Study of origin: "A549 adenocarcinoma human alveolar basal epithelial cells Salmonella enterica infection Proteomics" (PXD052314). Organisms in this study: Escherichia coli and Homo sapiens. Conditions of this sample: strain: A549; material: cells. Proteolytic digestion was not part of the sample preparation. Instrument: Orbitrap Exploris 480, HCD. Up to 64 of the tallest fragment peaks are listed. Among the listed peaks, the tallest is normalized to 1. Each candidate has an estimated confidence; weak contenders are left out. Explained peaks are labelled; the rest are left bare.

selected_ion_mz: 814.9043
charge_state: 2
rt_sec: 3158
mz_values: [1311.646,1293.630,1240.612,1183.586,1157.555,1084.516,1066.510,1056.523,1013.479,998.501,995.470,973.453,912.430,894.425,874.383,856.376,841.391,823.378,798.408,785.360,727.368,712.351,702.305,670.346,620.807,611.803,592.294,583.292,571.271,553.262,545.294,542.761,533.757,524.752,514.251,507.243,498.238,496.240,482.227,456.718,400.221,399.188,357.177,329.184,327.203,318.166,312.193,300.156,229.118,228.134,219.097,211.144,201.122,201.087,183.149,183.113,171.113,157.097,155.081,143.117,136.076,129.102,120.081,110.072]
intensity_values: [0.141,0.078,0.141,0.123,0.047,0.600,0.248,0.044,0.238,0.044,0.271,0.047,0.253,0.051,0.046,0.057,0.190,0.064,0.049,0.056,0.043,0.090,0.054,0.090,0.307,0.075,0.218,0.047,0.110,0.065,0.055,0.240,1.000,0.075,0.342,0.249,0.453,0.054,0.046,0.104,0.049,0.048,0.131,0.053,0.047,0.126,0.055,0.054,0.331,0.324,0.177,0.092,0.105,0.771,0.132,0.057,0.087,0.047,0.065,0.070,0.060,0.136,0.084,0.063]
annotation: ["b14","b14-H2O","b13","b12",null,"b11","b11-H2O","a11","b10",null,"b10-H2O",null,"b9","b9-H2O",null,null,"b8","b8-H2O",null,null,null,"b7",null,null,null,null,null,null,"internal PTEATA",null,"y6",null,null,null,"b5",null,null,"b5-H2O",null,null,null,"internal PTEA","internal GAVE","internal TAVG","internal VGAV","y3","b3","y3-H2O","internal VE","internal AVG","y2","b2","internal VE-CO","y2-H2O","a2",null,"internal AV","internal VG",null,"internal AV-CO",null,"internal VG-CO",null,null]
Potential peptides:
1. PITSDPTEATAVGAVEA: 0.99
PTMs: none; Elemental formula: C69H113N17O28; Precursor mass error: -0.0 ppm; Bonds covered: 12 of 16; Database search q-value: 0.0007; Observed mass: 1627.794 Da; Order taken from the database: P1-I2, S4-D5, P6-T7, E16-A17